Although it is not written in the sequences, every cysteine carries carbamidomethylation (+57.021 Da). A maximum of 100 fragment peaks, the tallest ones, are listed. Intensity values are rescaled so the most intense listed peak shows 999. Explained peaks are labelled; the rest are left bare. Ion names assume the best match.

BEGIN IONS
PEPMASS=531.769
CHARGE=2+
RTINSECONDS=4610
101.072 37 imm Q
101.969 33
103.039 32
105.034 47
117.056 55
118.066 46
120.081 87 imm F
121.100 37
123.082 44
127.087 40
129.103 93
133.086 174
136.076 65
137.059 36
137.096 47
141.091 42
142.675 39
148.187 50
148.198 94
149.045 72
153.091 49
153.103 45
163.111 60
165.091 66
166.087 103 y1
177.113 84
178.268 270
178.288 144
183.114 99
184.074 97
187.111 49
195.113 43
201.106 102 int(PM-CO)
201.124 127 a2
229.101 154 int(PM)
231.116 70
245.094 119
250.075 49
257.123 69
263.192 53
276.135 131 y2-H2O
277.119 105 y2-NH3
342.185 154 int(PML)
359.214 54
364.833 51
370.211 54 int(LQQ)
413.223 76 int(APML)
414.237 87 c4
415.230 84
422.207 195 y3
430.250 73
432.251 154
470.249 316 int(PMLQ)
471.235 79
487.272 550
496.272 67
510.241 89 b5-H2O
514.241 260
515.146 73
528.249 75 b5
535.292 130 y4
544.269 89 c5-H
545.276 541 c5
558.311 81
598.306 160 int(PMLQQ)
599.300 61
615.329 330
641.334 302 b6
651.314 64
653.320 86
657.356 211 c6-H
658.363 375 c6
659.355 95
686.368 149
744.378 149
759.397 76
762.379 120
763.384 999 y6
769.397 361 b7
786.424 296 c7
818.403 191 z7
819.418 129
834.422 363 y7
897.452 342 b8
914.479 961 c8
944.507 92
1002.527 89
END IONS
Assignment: EVAPMLQQF
Estimated confidence: near certain, 99%
Chemical formula: C48H75N11O14S | Calculated mass: 1061.5216 Da | Explained intensity: 57% | Cleavages seen: 7 of 8 | Residues whose order the peaks leave open: E1-V2

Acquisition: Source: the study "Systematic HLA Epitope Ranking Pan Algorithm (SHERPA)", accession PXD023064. Source species: Homo sapiens. No protease was added before measurement. The peptide ions were fragmented by EThcD; the mass spectrometer was Orbitrap Fusion Lumos.